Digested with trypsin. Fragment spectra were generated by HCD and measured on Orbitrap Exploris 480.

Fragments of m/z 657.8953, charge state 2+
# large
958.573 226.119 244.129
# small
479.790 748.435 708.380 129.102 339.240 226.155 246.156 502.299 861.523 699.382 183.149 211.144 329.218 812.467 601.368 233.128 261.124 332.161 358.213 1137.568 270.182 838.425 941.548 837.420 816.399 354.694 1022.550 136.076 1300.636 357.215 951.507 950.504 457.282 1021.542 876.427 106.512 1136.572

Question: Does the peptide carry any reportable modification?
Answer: None.

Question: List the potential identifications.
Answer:
1. GSVIPLFVNQIK: 99%

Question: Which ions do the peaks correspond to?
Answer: {"y1-H2O": 129.102, "int. IP-CO": 183.149, "int. IP": 211.144, "b3-H2O": 226.119, "b3": 244.129, "a4": 329.218, "b4": 357.215, "int. PLF": 358.213, "int. PLFV": 457.282, "y8²⁺": 479.790, "y4": 502.299, "y5": 601.368, "int. PLFVNQ": 699.382, "y6": 748.435, "y7": 861.523, "y8-NH3": 941.548, "y8": 958.573}

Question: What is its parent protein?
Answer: UDP-glucose 4-epimerase (Celly_2633, F0R9V5, Cellulophaga lytica), residues 172 to 183.

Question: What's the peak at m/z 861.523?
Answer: For m/z 861.523, the assignment is y7: the last 7 residues (LFVNQIK), charge 1+.

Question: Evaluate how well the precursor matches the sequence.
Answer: The calculated m/z is 657.8926, so the error is +4.0 ppm.